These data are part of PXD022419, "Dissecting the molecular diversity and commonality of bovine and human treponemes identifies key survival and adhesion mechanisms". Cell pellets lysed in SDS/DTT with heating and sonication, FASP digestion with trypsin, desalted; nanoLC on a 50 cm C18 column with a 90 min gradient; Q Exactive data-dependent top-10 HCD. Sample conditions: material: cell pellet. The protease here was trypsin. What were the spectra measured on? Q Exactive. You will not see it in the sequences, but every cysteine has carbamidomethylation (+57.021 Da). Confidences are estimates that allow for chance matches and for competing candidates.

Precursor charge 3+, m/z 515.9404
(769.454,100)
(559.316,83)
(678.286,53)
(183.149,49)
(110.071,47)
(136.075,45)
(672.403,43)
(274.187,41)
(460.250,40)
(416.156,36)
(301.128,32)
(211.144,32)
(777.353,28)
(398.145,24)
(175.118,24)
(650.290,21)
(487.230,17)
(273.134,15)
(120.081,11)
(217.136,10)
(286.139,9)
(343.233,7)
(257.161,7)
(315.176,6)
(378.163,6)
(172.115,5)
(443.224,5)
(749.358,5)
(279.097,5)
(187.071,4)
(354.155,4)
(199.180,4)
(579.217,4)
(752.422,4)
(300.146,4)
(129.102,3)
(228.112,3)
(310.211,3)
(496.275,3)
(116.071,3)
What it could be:
1. HYDVYVPLVGEVR 99%
Elemental formula: C72H108N18O20
Theoretical neutral mass: 1544.7987 Da
Precursor mass error: +0.4 ppm
Share of listed intensity explained: 90%
Bonds covered: 9 of 12
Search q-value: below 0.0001
Precursor neutral mass: 1544.799 Da
Fragment matches: 175.118 -> y1; 274.187 -> y2; 460.250 -> y4; 559.316 -> y5; 672.403 -> y6; 769.454 -> y7; 301.128 -> b2; 416.156 -> b3; 678.286 -> b5; 777.353 -> b6; 257.161 -> y2-NH3; 443.224 -> y4-NH3; 752.422 -> y7-NH3; 398.145 -> b3-H2O; 273.134 -> a2; 650.290 -> a5; 749.358 -> a6; 183.149 -> PL-CO internal; 187.071 -> GE internal; 211.144 -> PL internal; 279.097 -> YD internal; 286.139 -> VGE internal; 310.211 -> VPL internal; 378.163 -> YDV internal; 496.275 -> PLVGE internal; 110.071 -> immonium H; 136.075 -> immonium Y